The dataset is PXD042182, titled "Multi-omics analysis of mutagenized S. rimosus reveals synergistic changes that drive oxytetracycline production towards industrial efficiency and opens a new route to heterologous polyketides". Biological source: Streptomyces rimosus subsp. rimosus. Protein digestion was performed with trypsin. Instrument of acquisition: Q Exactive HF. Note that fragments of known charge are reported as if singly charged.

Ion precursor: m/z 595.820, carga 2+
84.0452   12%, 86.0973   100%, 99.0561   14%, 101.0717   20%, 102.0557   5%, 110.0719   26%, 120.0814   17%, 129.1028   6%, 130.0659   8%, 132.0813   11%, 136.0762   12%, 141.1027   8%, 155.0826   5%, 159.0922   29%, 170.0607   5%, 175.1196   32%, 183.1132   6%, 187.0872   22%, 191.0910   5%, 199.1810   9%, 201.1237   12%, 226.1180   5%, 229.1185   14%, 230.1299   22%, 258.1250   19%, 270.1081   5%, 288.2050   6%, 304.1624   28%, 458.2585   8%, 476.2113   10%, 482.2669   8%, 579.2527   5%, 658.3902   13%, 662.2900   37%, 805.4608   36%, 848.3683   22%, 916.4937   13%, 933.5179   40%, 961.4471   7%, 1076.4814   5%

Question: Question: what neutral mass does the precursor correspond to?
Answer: By the relation M = (m/z − 1.00728) × 2, M is 1189.625 Da.

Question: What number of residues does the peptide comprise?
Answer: The peptide is 9 residues long.

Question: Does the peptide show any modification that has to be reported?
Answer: Nope.

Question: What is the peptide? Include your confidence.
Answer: AWQFQELLR [secure]

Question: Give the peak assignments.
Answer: 84.0452 = imm(E-H2O) | 86.0973 = imm(L/I) | 101.0717 = imm(Q) | 102.0557 = imm(E) | 120.0814 = imm(F) | 159.0922 = imm(W) | 175.1196 = y1 | 230.1299 = a2 | 258.1250 = b2 | 288.2050 = y2 | 458.2585 = y7-H2O++ | 658.3902 = y5 | 805.4608 = y6 | 916.4937 = y7-NH3 | 933.5179 = y7

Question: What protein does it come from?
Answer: type I site-specific deoxyribonuclease (SRIMR7_20905, A0ABY3Z3S4), residues 741 to 749.

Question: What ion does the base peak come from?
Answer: The peak at m/z 86.0973 is imm(L/I): the immonium ion of leucine or isoleucine.

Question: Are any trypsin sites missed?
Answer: No, none.

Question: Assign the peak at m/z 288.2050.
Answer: m/z 288.2050 = y2; the last 2 residues (LR), charge 1+.